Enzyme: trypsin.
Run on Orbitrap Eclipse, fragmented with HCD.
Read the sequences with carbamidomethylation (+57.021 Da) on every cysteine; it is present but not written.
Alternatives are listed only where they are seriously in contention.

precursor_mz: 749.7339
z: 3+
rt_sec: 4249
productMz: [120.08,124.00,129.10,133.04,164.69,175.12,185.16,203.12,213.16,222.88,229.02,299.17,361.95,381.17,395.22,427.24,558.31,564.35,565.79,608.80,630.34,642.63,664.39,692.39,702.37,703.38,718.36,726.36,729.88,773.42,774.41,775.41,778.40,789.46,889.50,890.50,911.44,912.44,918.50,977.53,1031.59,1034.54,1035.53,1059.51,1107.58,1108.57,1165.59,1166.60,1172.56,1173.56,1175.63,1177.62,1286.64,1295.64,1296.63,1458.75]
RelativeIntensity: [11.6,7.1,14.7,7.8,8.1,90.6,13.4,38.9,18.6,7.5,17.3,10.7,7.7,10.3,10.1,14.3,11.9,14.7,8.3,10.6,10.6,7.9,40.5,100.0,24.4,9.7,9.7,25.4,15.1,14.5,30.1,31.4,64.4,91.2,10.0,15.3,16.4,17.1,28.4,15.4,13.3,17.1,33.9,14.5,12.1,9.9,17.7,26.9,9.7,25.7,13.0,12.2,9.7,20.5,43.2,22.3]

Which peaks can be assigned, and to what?
m/z 175.12: y1 +R
m/z 564.35: y4 +YLL
m/z 789.46: y6 +PQ
m/z 918.50: y7 +E
m/z 1031.59: y8 +L
m/z 1175.63: y10 +GS
m/z 427.24: b4
m/z 692.39: b7 +PPA
m/z 395.22: b8^2+ +P
m/z 608.80: b13^2+
m/z 1458.75: b15 +LE
m/z 729.88: b15^2+
m/z 778.40: b16^2+ +P
m/z 664.39: a7
m/z 381.17: internal PPGE

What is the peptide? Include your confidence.
AAQRPPAPPGEGSLEPQYLLR
Confidence: 0.99
Close rivals: nothing close